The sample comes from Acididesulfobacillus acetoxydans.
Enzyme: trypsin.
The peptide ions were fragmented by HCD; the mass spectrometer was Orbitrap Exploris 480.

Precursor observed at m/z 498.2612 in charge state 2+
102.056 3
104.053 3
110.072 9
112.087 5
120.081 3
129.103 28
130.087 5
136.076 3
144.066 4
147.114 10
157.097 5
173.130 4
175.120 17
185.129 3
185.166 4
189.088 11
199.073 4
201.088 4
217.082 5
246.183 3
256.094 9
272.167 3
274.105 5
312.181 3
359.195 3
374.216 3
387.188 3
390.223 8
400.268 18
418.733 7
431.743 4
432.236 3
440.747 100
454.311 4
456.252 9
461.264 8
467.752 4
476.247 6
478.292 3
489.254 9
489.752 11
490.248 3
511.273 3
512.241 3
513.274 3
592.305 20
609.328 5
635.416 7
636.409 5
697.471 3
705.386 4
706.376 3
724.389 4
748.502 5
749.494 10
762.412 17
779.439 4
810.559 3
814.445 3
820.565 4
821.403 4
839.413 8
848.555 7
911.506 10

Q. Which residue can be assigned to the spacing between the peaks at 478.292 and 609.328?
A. A difference of 131.036 is observed; it matches methionine (M), residue mass 131.040.

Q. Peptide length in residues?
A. The peptide has 8 residues.

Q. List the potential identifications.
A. DTGLMFRR - firm, 99%

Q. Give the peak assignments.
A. {"Imm-M": 104.053, "Imm-R-NH3": 112.087, "Imm-F": 120.081, "y1": 175.120, "a2": 189.088, "b2-H2O": 199.073, "b2": 217.082, "b3-H2O": 256.094, "b3": 274.105, "a4": 359.195, "b4": 387.188, "y6^2+": 390.223, "y7-H2O^2+": 431.743, "y7-NH3^2+": 432.236, "y7^2+": 440.747, "y3-NH3": 461.264, "y3": 478.292, "prec-H2O^2+": 489.254, "prec-NH3^2+": 489.752, "y4-NH3": 592.305, "y4": 609.328, "y5-NH3": 705.386, "y6-NH3": 762.412, "y6": 779.439, "b7": 821.403}

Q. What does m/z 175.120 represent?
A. The ion observed at m/z 175.120 is y1. It represents the last residue (R), charge 1+.